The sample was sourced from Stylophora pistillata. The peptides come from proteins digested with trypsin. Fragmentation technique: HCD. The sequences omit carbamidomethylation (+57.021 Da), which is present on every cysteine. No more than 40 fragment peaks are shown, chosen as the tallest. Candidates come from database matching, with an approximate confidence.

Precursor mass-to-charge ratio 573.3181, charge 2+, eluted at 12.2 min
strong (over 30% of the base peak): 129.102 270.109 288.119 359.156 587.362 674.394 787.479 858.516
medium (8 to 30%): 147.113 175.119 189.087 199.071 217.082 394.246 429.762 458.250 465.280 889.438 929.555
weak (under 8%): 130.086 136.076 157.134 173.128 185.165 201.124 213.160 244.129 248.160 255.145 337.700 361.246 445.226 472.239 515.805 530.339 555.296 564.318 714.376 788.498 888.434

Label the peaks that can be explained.
175.119 is y1; 530.339 is y5; 587.362 is y6; 674.394 is y7; 337.700 is y7^2; 787.479 is y8; 394.246 is y8^2; 858.516 is y9; 429.762 is y9^2; 929.555 is y10; 465.280 is y10^2; 515.805 is y11^2; 217.082 is b2; 288.119 is b3; 359.156 is b4; 472.239 is b5; 199.071 is b2-H2O; 270.109 is b3-H2O; 189.087 is a2; 173.128 is internal LS-CO; 201.124 is internal LS; 244.129 is internal TAA

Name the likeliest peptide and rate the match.
DTAALSGGGLKR - high

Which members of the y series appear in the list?
y1, y5, y6, y7, y8, y9, y10 and y11.

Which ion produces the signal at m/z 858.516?
The peak at m/z 858.516 is the ion y9, which here means the last 9 residues (ALSGGGLKR), charge 1+.